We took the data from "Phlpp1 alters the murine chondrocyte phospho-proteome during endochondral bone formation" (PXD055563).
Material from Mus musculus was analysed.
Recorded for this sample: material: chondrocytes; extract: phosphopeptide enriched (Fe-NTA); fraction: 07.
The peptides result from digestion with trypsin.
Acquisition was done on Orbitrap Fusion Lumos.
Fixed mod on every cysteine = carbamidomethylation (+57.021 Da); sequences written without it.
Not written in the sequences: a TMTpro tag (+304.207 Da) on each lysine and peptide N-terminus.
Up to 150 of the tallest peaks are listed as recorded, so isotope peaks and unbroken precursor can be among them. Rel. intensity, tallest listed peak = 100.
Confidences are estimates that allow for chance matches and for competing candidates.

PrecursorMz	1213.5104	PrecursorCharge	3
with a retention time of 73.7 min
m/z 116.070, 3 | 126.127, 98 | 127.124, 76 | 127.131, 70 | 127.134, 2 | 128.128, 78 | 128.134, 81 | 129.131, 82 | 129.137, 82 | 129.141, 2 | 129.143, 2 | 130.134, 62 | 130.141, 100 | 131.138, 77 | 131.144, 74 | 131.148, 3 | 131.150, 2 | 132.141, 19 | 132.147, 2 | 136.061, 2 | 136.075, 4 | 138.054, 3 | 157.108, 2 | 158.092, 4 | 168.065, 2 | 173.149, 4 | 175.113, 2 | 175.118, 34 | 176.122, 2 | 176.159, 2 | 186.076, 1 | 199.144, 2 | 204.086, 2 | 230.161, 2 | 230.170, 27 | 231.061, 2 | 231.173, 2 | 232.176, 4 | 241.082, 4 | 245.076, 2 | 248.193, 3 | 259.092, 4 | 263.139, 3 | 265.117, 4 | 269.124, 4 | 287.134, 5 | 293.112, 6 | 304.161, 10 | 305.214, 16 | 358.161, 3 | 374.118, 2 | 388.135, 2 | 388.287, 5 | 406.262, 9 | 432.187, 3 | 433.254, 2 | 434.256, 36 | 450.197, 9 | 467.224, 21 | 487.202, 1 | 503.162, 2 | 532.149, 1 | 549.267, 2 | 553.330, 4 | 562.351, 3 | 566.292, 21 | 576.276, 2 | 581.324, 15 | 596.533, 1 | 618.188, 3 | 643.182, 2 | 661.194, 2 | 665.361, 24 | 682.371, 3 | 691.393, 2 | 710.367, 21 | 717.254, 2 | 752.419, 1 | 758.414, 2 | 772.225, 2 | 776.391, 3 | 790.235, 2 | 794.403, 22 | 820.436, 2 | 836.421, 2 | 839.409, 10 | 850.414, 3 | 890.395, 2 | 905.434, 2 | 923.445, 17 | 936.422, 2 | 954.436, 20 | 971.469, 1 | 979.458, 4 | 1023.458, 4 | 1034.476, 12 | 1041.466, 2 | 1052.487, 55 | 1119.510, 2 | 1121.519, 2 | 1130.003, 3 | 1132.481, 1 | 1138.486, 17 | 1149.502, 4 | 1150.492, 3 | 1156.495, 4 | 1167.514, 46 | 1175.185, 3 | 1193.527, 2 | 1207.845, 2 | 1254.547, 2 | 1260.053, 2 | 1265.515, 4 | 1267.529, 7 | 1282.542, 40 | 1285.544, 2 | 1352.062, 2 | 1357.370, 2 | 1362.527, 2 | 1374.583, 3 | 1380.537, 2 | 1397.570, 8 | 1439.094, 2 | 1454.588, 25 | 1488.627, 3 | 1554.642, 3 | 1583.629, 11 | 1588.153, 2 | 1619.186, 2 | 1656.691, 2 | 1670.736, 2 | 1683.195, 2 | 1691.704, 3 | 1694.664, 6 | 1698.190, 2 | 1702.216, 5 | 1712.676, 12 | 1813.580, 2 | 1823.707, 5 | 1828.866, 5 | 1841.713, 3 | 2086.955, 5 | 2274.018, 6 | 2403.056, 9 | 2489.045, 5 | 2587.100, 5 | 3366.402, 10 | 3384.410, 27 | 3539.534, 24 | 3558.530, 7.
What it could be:
1. EFEEDS[Phospho]DEKEEEGDDDEEEVVYER (confidence 0.99)
Calculated mass: 3637.5126 Da
Share of listed intensity explained: 88%
Bond coverage: 22 of 23
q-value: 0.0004
Taxon: Mus musculus
Measured neutral mass: 3637.509 Da
Residues whose order the peaks leave open: S6-D7
Peak assignments: 126.127: reporter, 127.124: reporter, 127.131: reporter, 127.134: reporter, 128.128: reporter, 128.134: reporter, 129.131: reporter, 129.137: reporter, 129.141: reporter, 129.143: reporter, 130.134: reporter, 130.141: reporter, 131.138: reporter, 131.144: reporter, 131.148: reporter, 131.150: reporter, 132.141: reporter, 132.147: reporter, 136.075: Imm-Y, 157.108: y1-H2O, 158.092: y1-NH3, 175.118: y1, 176.122: y1 iso1, 199.144: VV internal, 231.061: DD internal, 241.082: EE-H2O internal, 245.076: ED internal, 259.092: EE internal, 263.139: VY internal, 265.117: YE-CO internal, 287.134: y2-NH3, 293.112: YE internal, 304.161: y2, 305.214: cleaved tag, 358.161: EEV internal, 374.118: EED internal, 388.135: EEE internal, 406.262: a1, 434.256: b1, 450.197: y3-NH3, 467.224: y3, 487.202: EEEV internal, 503.162: DEEE internal, 549.267: y4-NH3, 553.330: a2, 562.351: EK internal, 566.292: y4, 581.324: b2, 665.361: y5, 682.371: a3, 691.393: EKE internal, 710.367: b3, 776.391: y6-H2O, 794.403: y6, 820.436: EKEE internal, 839.409: b4, 850.414: b9-H3PO4^2, 890.395: b9-H2O^2, 905.434: y7-H2O, 923.445: y7, 936.422: b5-H2O, 954.436: b5, 979.458: b11-H3PO4^2, 1023.458: b6-H3PO4, 1034.476: y8-H2O, 1052.487: y8, 1130.003: b14-H3PO4^2, 1138.486: b7-H3PO4, 1149.502: y9-H2O, 1167.514: y9, 1193.527: y17-NH3^2, 1265.515: y10-NH3, 1267.529: b8-H3PO4, 1282.542: y10, 1380.537: y11-NH3, 1397.570: y11, 1454.588: y12, 1583.629: y13, 1619.186: b22-H3PO4^2, 1694.664: y14-H2O, 1712.676: y14, 1823.707: y15-H2O, 1828.866: b10-H3PO4, 1841.713: y15, 2086.955: b12-H3PO4, 2274.018: y16, 2403.056: y17, 2489.045: b16-H3PO4, 2587.100: y19-H3PO4, 3366.402: b23-H3PO4